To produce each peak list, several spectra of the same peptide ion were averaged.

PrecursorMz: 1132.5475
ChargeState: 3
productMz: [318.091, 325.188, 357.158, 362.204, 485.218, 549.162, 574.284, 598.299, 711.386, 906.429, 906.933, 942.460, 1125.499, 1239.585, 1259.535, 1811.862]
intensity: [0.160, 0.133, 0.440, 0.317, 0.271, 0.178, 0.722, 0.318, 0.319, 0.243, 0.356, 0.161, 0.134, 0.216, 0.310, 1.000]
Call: C(cam)PVQIIC(cam)ASDDLLVPTAC(cam)SSELHAALPDSQK
Reliability: 0.90
PTMs: carbamidomethylation on C1, carbamidomethylation on C7 and carbamidomethylation on C18
Monoisotopic mass: 3394.6207 Da
Matched intensity: 90%
Bonds covered: 9 of 30
From protein: Putative carbamate hydrolase RutD (rutD, P75895)
Order not fixed by the main ion series: C1-V3, C7-A8, S9-D11, L12-V14, P15-L26, P27-D28, S29-K31
Assigned peaks: 1811.862 y17, 574.284 y5, 357.158 b3, 906.933 y17 2+ isotope, 711.386 b6, 598.299 b5, 362.204 y3, 1259.535 b11, 485.218 b4, 906.429 y17 2+, 942.460 b8, 318.091 int SDD, 325.188 int PVQ

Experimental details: Derived from Escherichia coli. For these spectra the fragmentation method was HCD.